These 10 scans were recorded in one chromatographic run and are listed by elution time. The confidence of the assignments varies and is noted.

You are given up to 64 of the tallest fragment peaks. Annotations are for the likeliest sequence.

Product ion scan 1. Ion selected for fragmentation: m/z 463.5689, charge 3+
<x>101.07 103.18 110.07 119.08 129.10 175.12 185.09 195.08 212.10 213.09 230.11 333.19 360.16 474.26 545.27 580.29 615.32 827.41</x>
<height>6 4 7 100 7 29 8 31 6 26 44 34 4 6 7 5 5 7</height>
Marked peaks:
- 175.12: y1 +R
- 333.19: y3 +SA
- 545.27: y5 +PD
- 474.26: y8++ +FVR
- 580.29: y10++ +PD
- 230.11: b2 +TQ
- 212.10: b2-H2O
- 213.09: b2-NH3
- 827.41: b7-NH3
- 360.16: int(PDF)
- 101.07: imm. Q
Assignment: TQPDFVRPDSAR, 0.90
Molecular formula: C59H93N19O20; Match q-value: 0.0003

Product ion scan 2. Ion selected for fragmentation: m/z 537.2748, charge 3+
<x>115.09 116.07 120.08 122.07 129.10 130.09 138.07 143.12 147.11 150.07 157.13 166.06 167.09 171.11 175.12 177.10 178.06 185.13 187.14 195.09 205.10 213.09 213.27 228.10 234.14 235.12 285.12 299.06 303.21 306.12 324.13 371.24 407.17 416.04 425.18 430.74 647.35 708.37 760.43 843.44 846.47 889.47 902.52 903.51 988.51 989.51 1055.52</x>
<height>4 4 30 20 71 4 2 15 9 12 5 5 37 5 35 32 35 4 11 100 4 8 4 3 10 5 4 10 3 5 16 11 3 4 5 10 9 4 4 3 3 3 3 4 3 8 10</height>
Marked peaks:
- 175.12: y1 +R
- 371.24: y3 +PV
- 430.74: y7++
- 708.37: y12++
- 195.09: b2 +GH
- 324.13: b3 +E
- 425.18: b4 +T
- 843.44: y7-NH3
- 1055.52: y9-NH3
- 306.12: b3-H2O
- 407.17: b4-H2O
- 167.09: a2
- 177.10: int(GF-CO)
- 205.10: int(GF)
- 213.09: int(PD)
- 120.08: imm. F
Assignment: GHETIPDGFREPVR, 0.90
Molecular formula: C70H108N22O22; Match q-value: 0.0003

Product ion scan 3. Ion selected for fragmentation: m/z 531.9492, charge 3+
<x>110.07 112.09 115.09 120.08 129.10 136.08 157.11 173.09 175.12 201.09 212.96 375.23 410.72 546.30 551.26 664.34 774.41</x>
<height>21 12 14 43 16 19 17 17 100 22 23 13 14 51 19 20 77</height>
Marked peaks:
- 175.12: y1 +R
- 375.23: y3 +LS
- 410.72: y7++
- 546.30: b4
- 774.41: b6 +ID
- 157.11: y1-H2O
- 112.09: imm. R-NH3
- 120.08: imm. F
Assignment: REFIIDSSDRLSR, 0.90
Molecular formula: C67H112N22O23; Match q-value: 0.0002

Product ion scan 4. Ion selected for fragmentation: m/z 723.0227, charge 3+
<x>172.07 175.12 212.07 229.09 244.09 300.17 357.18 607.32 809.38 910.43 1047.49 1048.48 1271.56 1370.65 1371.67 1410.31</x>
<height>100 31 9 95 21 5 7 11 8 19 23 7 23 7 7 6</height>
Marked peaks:
- 175.12: y1 +R
- 607.32: y5
- 809.38: y7 +SD
- 910.43: y8 +T
- 1047.49: y9 +H
- 1370.65: y12 +VSH
- 172.07: b2 +NG
- 229.09: b3 +G
- 212.07: b3-NH3
- 244.09: int(DGA)
- 357.18: int(DGAL)
Assignment: NGGVDGALIVSHHTSDAFVDR, 0.90
Molecular formula: C92H143N29O32; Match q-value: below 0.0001

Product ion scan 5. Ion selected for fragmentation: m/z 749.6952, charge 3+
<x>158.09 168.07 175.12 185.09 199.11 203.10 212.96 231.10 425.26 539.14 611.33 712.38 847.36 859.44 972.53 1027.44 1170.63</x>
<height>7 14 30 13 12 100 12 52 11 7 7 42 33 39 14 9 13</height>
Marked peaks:
- 175.12: y1 +R
- 425.26: y3 +HI
- 611.33: y5 +GE
- 712.38: y6 +T
- 859.44: y7 +F
- 972.53: y8 +L
- 1170.63: y10 +PT
- 231.10: b2 +TE
- 158.09: y1-NH3
- 203.10: a2
- 199.11: int(PT)
Assignment: TEPTDFRDDPTLFTGEHIR, 0.90
Molecular formula: C98H147N27O34; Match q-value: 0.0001

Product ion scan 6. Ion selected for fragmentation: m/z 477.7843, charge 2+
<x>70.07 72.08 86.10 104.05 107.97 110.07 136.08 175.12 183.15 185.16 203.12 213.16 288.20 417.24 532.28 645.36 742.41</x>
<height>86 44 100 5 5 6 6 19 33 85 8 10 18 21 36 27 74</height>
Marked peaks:
- 175.12: y1 +R
- 288.20: y2 +L
- 417.24: y3 +E
- 532.28: y4 +D
- 645.36: y5 +L
- 742.41: y6 +P
- 213.16: b2 +VI
- 185.16: a2
- 70.07: imm. P
- 72.08: imm. V
- 86.10: imm. L/I
Assignment: VIPLDELR, 0.99
Molecular formula: C43H75N11O13; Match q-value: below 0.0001

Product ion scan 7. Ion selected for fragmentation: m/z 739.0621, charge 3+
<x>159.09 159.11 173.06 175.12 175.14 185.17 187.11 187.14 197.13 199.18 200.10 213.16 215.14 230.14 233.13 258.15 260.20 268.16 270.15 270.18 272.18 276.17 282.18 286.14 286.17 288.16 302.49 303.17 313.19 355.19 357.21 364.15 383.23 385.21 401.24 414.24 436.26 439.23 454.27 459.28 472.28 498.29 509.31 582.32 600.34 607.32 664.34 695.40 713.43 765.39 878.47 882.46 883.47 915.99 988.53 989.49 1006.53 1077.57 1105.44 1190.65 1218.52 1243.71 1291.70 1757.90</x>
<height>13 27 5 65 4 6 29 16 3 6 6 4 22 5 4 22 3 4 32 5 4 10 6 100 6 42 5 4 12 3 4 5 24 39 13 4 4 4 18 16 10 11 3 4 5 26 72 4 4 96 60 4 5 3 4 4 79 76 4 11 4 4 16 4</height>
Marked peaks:
- 175.12: y1 +R
- 459.28: y4 +AGR
- 230.14: y4++
- 915.99: y16++
- 173.06: b2 +DG
- 286.14: b3 +L
- 385.21: b4 +V
- 498.29: b5 +I
- 258.15: a3
- 357.21: a4
Assignment: DGLVIVSEDRTLELTDAGRR, 0.90
Molecular formula: C92H159N29O34; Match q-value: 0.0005
Looks chimeric with: SVTLAQLTGPAYTR/2 at m/z 739.40, with b2 187.11, y2 276.17, b3 288.16, b4 401.24, y3 439.23, b5 472.28, b6 600.34, y5 607.32, y6 664.34, y7 765.39, y8 878.47, y9 1006.53, y10 1077.57, y11 1190.65, y12 1291.70

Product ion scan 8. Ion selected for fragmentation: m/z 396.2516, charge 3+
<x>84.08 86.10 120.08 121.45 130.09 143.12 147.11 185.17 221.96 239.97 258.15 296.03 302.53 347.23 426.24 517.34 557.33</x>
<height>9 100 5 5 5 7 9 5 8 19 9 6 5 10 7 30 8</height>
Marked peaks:
- 147.11: y1 +K
- 347.23: y3 +SL
- 517.34: y5 +GL
- 557.33: b5
- 130.09: y1-NH3
- 258.15: int(SLG)
- 84.08: imm. K-NH3
- 86.10: imm. L/I
Assignment: DKLISLGLSLK, 0.90
Molecular formula: C54H99N13O16; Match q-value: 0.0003

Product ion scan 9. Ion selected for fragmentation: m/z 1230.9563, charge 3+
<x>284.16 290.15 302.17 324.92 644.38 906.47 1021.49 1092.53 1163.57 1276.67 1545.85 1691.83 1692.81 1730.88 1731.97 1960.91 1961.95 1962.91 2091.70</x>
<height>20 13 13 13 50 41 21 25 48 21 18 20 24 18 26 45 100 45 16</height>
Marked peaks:
- 290.15: y2 +DR
- 644.38: y5 +QLL
- 906.47: y7 +FD
- 1021.49: y8 +D
- 1092.53: y9 +A
- 1163.57: y10 +A
- 1276.67: y11 +L
- 1691.83: y15
- 1960.91: y18 +PGD
- 302.17: b3 +TSL
- 284.16: b3-H2O
Assignment: TSLQQAQGAAKPLHIWPGDSAQELAADFDQLLDR, 0.90
Molecular formula: C162H252N46O53; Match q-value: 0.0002

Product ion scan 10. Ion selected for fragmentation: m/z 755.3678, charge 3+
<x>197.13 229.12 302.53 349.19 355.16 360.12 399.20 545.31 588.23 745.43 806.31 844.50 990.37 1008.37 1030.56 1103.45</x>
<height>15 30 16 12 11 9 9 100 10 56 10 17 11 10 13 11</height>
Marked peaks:
- 349.19: y3 +MAK
- 545.31: y5 +PV
- 745.43: y7 +SI
- 844.50: y8 +V
- 1030.56: y10 +DA
- 806.31: b7
- 1008.37: b9 +DS
- 1103.45: b10-H2O
- 197.13: int(PV)
- 229.12: int(ID)
- 399.20: int(PVMA)
Assignment: M[+15.9949]SDPDMIDSIIDAVSIPVMAK, 0.50; or MSDPDM[+15.9949]IDSIIDAVSIPVMAK, 0.40
Localization is not certain.

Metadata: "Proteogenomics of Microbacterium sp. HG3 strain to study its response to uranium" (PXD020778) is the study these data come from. The sample was sourced from Microbacterium sp. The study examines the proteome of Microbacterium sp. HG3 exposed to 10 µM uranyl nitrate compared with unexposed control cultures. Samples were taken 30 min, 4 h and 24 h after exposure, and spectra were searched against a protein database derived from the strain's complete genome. The sample was digested using trypsin. Data acquired on Q Exactive HF.